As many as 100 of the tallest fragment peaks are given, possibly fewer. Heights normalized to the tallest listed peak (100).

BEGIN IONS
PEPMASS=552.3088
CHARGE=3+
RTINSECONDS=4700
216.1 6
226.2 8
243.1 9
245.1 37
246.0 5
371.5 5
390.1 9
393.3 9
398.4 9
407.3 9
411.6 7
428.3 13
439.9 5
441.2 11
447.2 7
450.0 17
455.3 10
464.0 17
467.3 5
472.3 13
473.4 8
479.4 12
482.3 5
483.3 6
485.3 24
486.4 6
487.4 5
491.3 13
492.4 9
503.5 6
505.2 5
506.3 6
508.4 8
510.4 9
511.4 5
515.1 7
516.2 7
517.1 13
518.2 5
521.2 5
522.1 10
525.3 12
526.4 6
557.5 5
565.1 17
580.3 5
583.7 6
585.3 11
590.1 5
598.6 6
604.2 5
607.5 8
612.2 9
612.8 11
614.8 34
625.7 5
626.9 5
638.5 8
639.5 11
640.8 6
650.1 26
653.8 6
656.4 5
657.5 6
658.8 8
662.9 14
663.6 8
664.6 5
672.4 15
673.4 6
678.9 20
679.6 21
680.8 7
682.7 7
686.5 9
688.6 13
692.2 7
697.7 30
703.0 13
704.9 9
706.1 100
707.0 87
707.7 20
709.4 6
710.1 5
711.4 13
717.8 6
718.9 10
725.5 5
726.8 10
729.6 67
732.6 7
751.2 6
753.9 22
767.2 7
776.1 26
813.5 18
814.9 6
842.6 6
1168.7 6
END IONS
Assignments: {"y2 +PE": 245.1, "y4 +KV": 472.3, "y5 +I": 585.3, "y6 +S": 672.4, "y7 +G": 729.6, "y8 +L": 842.6, "y11++ +SKA": 565.1, "y12++ +V": 614.8, "y13++ +A": 650.1, "b2 +NQ": 243.1, "b4 +NA": 428.3, "b8": 813.5, "b8++": 407.3, "b9++ +L": 464.0, "b13++": 656.4, "b14++ +V": 706.1, "y7-H2O": 711.4, "b7-NH3": 725.5, "b8-H2O++": 398.4, "y6 iso1": 673.4}
Shortlist:
#1 NQNAVSKALGSIKVPE (very strong, 99%)
PTMs: none | Formula: C71H123N21O24 | Backbone bonds with an ion: 11 of 15 | Protein: Uncharacterized protein C16H5.12c (SPBC16H5.12c, O42947) | Position in protein: 652-667 | Residues the ladder does not order: N1-Q2, S6-A8, P15-E16

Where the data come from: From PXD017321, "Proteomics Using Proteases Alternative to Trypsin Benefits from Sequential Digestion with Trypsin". The specimen is from Schizosaccharomyces pombe OY26. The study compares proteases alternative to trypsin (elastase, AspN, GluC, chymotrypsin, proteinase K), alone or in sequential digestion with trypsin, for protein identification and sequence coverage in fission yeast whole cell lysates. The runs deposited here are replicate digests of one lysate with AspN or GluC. Conditions of this sample: strain: oy26; material: whole cell lysate; extract: in-gel digest with GluC. The enzyme used for digestion was Glu-C. The fragmentation method was CID, and the measurements were made on LTQ Orbitrap Elite. Fragment m/z values are accurate only to about 0.5.